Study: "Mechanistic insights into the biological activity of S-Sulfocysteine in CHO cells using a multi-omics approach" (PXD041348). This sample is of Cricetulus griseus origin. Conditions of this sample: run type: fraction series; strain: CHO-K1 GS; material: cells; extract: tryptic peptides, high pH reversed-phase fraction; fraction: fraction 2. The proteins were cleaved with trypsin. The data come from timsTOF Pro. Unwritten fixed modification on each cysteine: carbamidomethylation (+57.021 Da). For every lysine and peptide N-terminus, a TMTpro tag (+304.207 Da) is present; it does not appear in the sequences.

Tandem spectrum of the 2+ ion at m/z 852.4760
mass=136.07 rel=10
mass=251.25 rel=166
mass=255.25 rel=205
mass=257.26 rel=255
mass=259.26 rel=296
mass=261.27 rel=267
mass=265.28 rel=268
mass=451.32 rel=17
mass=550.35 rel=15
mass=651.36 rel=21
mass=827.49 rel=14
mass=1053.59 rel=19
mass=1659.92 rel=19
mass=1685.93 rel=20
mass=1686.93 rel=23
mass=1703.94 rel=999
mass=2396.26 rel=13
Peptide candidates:
  GTSTPEYNVK | 0.90
PTMs: only the fixed ones
Precursor error: -0.7 ppm
Matched intensity: 41%
Cleavages seen: 3 of 9
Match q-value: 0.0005
Measured neutral mass: 1702.937 Da
Residues whose order the peaks leave open: G1-T4, P5-E6, Y7-V9
Assignments:
136.07 imm. Y
451.32 y1
651.36 b4
827.49 y4
1053.59 y6
1703.94 precursor